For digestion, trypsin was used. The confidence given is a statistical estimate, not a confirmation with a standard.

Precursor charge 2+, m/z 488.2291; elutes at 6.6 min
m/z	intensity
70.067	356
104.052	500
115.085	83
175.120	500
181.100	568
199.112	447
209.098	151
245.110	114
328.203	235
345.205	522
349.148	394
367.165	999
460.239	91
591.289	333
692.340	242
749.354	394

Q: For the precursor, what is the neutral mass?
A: Multiplying (m/z − 1.00728) by 2 gives a neutral mass of 974.444 Da.

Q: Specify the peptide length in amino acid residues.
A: 9 residues.

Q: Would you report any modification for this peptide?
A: No modification to report.

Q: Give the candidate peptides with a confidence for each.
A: EPGTMDAVR
Estimated confidence: 99%

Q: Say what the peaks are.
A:
70.067 imm. P
104.052 imm. M
175.120 y1
199.112 a2
209.098 b2-H2O
328.203 y3-NH3
367.165 b4-H2O
460.239 y4
591.289 y5
692.340 y6
749.354 y7

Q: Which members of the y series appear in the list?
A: y1, y4, y5, y6 and y7.

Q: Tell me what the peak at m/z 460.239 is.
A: m/z 460.239 = y4; the last 4 residues (DAVR), charge 1+.

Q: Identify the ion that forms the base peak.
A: The peak at m/z 367.165 is b4-H2O: the first 4 residues (EPGT), charge 1+ after loss of water.